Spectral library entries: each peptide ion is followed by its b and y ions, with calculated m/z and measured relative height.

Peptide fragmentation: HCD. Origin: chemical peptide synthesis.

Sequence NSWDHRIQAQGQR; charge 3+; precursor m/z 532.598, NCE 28
175.119	12	y1+
202.082	19	b2+
360.199	6	y3+
388.162	6	b3+
455.220	6	b7++
478.773	16	y8++
488.258	9	y4+
519.249	12	b8++
547.302	100	y9++
559.295	12	y5+
604.816	72	y10++
687.353	9	y6+
697.855	81	y11++
711.337	3	b12++
741.371	19	y12++
800.437	3	y7+

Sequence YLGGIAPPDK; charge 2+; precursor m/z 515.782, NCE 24
277.155	32	b2+
334.176	4	b3+
359.193	2	y3+
391.198	4	b4+
434.250	3	y9++
456.245	21	y4+
504.282	4	b5+
527.282	18	y5+
575.319	4	b6+
640.366	3	y6+
697.388	6	y7+
754.409	100	y8+
867.493	7	y9+

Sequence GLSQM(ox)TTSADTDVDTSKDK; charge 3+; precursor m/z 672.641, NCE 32
147.113	11	y1+
171.113	55	b2+
258.145	21	b3+
262.140	18	y2+
289.661	7	y5++
347.174	6	y6++
386.203	4	b4+
390.235	11	y3+
396.709	23	y7++
454.222	10	y8++
477.267	21	y4+
504.746	27	y9++
533.239	7	b5+
562.259	15	y10++
578.314	47	y5+
597.778	16	y11++
641.294	34	y12++
691.818	40	y13++
693.341	100	y6+
735.334	2	b7+
742.342	63	y14++
792.410	51	y7+
815.859	84	y15++
879.889	11	y16++
907.437	42	y8+
923.405	48	y17++
1008.484	38	y9+
1123.511	35	y10+
1194.548	21	y11+
1224.505	4	b12+
1281.580	28	y12+
1382.628	14	y13+
1483.676	5	y14+

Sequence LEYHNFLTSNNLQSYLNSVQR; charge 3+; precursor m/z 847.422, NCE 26
175.119	9	y1+
303.178	15	y2+
402.246	6	y3+
483.754	3	y8++
489.278	18	y4+
543.256	6	b4+
547.783	3	y9++
603.321	42	y5+
604.325	13	y10++
610.291	8	b10++
657.299	4	b5+
667.312	47	b11++
716.405	44	y6+
723.854	38	b12++
804.367	17	b6+
831.400	9	b14++
879.468	32	y7+
912.931	3	b15++
917.452	26	b7+
966.500	100	y8+
969.473	5	b16++
1018.499	15	b8+
1094.559	69	y9+
1105.531	6	b9+
1207.643	9	y10+
1219.574	8	b10+
1333.617	21	b11+
1446.701	9	b12+

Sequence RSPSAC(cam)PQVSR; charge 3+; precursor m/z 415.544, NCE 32
175.119	7	y1+
244.140	3	b2+
250.135	1	b5++
262.151	8	y2+
293.669	24	y5++
361.219	20	y3+
373.684	1	y6++
428.225	21	b4+
489.278	20	y4+
499.262	64	b5+
586.331	100	y5+
659.293	18	b6+
746.361	4	y6+

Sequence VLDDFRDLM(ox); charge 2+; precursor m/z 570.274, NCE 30
166.053	12	y1+
213.160	27	b2+
279.137	2	y2+
328.187	5	b3+
443.214	1	b4+
520.740	3	y8++
550.265	5	y4+
697.334	26	y5+
746.383	1	b6+
812.361	18	y6+
861.410	5	b7+
927.388	100	y7+
974.494	5	b8+
1040.472	24	y8+

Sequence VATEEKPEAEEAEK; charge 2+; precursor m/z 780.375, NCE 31
147.113	3	y1+
171.113	14	b2+
272.160	9	b3+
401.203	6	b4+
403.182	1	y7++
515.756	13	y9++
530.246	6	b5+
580.278	4	y10++
644.799	3	y11++
695.323	18	y12++
730.841	11	y13++
902.410	2	y8+
1030.505	100	y9+
1159.548	19	y10+
1288.590	10	y11+
1389.638	9	y12+

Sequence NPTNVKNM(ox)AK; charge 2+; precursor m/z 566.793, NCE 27
147.113	9	y1+
212.103	22	b2+
313.151	9	b3+
427.194	9	b4+
461.245	39	y8++
479.228	13	y4+
509.771	100	y9++
607.323	22	y5+
706.392	13	y6+
820.435	30	y7+
921.482	17	y8+

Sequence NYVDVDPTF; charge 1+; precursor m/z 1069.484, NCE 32
166.086	3	y1+
267.134	27	y2+
278.114	100	b2+
364.187	62	y3+
377.182	69	b3+
479.214	14	y4+
492.209	40	b4+
591.277	4	b5+
706.304	1	b6+

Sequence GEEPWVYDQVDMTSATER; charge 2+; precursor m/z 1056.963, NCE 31
175.119	31	y1+
187.071	35	b2+
304.162	8	y2+
316.114	8	b3+
405.209	14	y3+
413.167	12	b4+
476.246	12	y4+
563.278	20	y5+
569.264	8	y10++
599.246	14	b5+
664.326	24	y6+
698.314	22	b6+
795.367	55	y7+
861.378	4	b7+
899.409	4	y15++
910.393	59	y8+
1009.462	31	y9+
1137.521	43	y10+
1252.547	63	y11+
1415.611	100	y12+
1514.679	29	y13+
1700.758	6	y14+
1797.811	2	y15+

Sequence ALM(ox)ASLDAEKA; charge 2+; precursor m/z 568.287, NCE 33
185.128	4	b2+
218.150	42	y2+
332.164	100	b3+
347.193	12	y3+
403.201	11	b4+
418.230	22	y4+
490.233	3	b5+
533.257	18	y5+
646.341	12	y6+
718.344	3	b7+
733.373	40	y7+
789.381	1	b8+
804.410	67	y8+